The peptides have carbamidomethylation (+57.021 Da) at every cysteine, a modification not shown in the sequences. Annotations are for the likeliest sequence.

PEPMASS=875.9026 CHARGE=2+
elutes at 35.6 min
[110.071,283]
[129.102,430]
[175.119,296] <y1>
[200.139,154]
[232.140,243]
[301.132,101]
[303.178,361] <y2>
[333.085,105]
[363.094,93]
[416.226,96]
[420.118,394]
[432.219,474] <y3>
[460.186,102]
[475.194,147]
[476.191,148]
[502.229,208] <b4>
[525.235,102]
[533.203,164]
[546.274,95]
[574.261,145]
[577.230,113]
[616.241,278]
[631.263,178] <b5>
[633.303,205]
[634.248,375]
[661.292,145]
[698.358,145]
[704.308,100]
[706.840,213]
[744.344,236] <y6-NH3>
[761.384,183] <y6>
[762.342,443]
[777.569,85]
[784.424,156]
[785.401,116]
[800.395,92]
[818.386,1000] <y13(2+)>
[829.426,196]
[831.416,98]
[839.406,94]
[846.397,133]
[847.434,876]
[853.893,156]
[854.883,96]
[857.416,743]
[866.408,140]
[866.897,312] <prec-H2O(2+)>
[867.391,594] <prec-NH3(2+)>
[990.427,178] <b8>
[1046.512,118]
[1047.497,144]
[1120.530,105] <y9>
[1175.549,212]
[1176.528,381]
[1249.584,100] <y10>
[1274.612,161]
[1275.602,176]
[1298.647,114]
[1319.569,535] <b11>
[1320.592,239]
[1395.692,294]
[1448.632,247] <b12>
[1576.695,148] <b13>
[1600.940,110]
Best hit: DRTEEVMELTDEQR (firm, 99%)
Modified residues: none
Theoretical neutral mass: 1749.7839 Da
Explained intensity: 35%
Bond coverage: 7 of 13
Residues the ladder does not order: R2-E4, V6-E8, L9-D11

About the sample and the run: The sample was prepared from Mus musculus. The sample: material: primary myoblasts; genotype: floxed control (Tnf flox); time: 2 days differentiation; extract: cytoplasmic protein fraction. The proteins were cleaved with trypsin. Fragmentation: HCD; instrument: Orbitrap Exploris 480.